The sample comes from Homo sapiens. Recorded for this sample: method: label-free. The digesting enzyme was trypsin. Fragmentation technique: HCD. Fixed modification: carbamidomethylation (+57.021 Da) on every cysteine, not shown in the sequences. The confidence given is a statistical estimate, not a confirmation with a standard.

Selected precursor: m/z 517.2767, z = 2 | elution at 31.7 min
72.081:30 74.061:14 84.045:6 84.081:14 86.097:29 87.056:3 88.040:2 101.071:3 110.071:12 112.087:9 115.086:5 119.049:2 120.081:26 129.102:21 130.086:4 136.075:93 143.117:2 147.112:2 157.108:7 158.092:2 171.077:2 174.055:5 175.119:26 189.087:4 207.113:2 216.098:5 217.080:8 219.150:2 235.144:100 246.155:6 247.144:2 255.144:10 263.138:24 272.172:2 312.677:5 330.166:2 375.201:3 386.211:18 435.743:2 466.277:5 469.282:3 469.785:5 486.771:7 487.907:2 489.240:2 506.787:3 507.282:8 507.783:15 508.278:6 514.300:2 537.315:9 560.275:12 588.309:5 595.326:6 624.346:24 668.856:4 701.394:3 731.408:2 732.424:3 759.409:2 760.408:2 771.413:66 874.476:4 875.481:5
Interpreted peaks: 175.119 y1 +R | 466.277 y3 +YK | 537.315 y4 +A | 624.346 y5 +S | 312.677 y5++ | 771.413 y6 +F | 386.211 y6++ | 435.743 y7++ +V | 263.138 b2 +YV | 157.108 y1-H2O | 158.092 y1-NH3 | 235.144 a2 | 219.150 int(VF-CO) | 247.144 int(VF) | 72.081 V immonium | 84.081 K-NH3 immonium | 112.087 R-NH3 immonium | 120.081 F immonium | 136.075 Y immonium
Match: YVFSAYKR
How sure: almost certain
Backbone bonds with an ion: 6 of 7
From protein: Polynucleotide 5'-hydroxyl-kinase NOL9 (NOL9, Q5SY16)
Location: 392-399
Taxon: Homo sapiens